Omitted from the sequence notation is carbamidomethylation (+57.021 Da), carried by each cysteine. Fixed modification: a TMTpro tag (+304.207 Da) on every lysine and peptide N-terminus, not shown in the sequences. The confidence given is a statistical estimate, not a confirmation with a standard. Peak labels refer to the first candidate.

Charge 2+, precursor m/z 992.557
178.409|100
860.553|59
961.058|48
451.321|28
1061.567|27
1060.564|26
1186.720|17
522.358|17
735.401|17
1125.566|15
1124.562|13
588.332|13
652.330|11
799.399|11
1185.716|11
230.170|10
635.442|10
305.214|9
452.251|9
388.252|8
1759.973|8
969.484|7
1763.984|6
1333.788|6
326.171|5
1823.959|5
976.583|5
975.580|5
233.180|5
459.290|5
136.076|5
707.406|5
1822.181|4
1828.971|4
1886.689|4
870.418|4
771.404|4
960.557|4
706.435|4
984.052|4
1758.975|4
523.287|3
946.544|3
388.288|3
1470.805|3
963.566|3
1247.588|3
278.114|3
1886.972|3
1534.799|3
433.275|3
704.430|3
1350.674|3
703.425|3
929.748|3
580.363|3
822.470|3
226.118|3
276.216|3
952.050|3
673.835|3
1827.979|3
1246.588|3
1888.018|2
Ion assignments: 451.321 (y1) | 522.358 (y2) | 635.442 (y3) | 860.553 (y5) | 975.580 (y6) | 1185.716 (y8) | 452.251 (b1) | 523.287 (b2) | 652.330 (b3) | 799.399 (b4) | 1124.562 (b7) | 459.290 (b2-CH4SO) | 588.332 (b3-CH4SO) | 735.401 (b4-CH4SO) | 1060.564 (b7-CH4SO) | 771.404 (a4) | 960.557 (prec-CH4SO++) | 984.052 (prec-NH3++) | 326.171 (int. PLD) | 305.214 (intact tag) | 976.583 (y6 13C) | 1061.567 (b7-CH4SO 13C) | 1125.566 (b7 13C)
Assignment: M(ox)AEFPLDPQLAK
Est. probability: 99%
Not ruled out: nothing close
Formula: C78[13C]14H148N16[15N]4O25S | Explained intensity: 50% | Species: Homo sapiens | Stretches of unproven order: P5-L6, P8-Q9

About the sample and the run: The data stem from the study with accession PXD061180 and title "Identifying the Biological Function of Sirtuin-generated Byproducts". Species of origin: Homo sapiens. HCT116 NP-40 lysates treated 30 min with 1 mM metabolite or water, heated 48-58 °C, soluble fraction pooled, SP3 trypsin/LysC digestion, TMTpro labelling, basic RP fractionation (12 fractions), nanoLC-MS/MS on Orbitrap Fusion Lumos, HCD MS2. Sample details: strain: HCT116; material: cell lysate; extract: soluble fraction after 48-58 °C heat gradient; multiplexed treatments: water control, O-acetyl-ADP-ribose, ADP-ribose, nicotinamide, NAD, AMP (1 mM each). Proteins were cut into peptides with trypsin. Note that the data were acquired on Orbitrap Fusion Lumos with HCD fragmentation.